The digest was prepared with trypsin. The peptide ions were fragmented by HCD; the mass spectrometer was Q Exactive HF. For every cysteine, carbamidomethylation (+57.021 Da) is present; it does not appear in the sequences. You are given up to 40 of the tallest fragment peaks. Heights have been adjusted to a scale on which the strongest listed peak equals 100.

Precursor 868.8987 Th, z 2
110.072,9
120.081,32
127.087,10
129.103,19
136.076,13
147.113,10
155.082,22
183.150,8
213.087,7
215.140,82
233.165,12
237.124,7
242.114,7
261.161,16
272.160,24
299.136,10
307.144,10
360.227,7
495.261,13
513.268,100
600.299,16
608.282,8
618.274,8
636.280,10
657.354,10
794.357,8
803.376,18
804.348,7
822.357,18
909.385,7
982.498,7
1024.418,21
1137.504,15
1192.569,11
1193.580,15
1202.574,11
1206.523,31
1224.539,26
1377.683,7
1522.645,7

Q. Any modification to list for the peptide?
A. Negative.

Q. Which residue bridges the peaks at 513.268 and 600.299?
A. Here the gap is 87.031, a match for serine (S) with its residue mass of 87.032.

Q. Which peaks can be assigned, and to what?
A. 215.140: y2+, 272.160: y3+, 513.268: y6+, 600.299: y7+, 636.280: b5+, 822.357: b6+, 909.385: b7+, 1024.418: b8+, 1137.504: b9+, 1224.539: b10+, 1522.645: b14+, 495.261: y6-H2O+, 618.274: b5-H2O+, 804.348: b6-H2O+, 1206.523: b10-H2O+, 237.124: a2+, 608.282: a5+, 127.087: internal PG-CO, 155.082: internal PG, 242.114: internal SPG, 299.136: internal PGSG, 110.072: immonium H, 120.081: immonium F, 136.076: immonium Y

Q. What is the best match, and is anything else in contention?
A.
  TYFSHWSDLSPGSGPV (99%)

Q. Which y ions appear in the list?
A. y2, y3, y6 and y7.

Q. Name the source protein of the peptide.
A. Hemoglobin subunit alpha (si:ch211-5k11.8, Q6ZM17), residues 42 to 57.